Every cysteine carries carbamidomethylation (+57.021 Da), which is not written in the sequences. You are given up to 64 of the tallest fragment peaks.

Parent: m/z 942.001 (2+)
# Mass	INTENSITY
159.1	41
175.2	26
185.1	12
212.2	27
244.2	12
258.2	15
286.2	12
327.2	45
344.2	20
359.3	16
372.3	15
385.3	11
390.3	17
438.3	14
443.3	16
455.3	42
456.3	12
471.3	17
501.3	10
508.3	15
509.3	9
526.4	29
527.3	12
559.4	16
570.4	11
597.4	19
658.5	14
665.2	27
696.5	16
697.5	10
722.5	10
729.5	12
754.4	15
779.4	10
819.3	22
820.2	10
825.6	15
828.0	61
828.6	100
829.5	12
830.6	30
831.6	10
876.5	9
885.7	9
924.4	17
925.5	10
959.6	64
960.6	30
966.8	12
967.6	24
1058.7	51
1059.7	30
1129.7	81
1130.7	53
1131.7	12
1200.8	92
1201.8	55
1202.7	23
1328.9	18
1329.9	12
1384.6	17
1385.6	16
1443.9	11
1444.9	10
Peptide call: LDPNDKAAVETAVAEAIR [99%]
Modifications: none | Monoisotopic mass: 1881.9796 Da | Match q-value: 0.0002 | Residues the ladder does not order: A14-E15, A16-I17
Annotation:
- y1, 175.2
- y3, 359.3
- y4-NH3 or y9-H2O²⁺, 471.3
- y5, 559.4
- y6, 658.5
- y13²⁺, 665.2
- y14²⁺, 722.5
- y7, 729.5
- b7, 754.4
- y15²⁺, 779.4
- b8, 825.6
- y16²⁺, 828.0
- y8, 830.6
- y8 isotope, 831.6
- y17²⁺, 885.7
- b9, 924.4
- b9 isotope, 925.5
- y9, 959.6
- y9 isotope, 960.6
- y10, 1058.7
- y10 isotope, 1059.7
- y11, 1129.7
- y11 isotope, 1130.7
- y12, 1200.8
- y12 isotope, 1201.8
- y13, 1328.9
- y13 isotope, 1329.9
- y14, 1443.9
- y14 isotope, 1444.9

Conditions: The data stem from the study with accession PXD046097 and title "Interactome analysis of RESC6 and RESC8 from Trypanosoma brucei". The sample comes from Trypanosoma brucei. Sample details: strain: procyclic form 29-13; material: mitochondrial extract; extract: streptavidin pulldown of biotinylated proteins; genotype: RESC8-TurboID, RESC14 RNAi. For digestion, trypsin was used. The instrument in this experiment was Orbitrap Fusion Lumos; ions were fragmented by HCD. Fragment masses are of low resolution, good to about 0.5 m/z.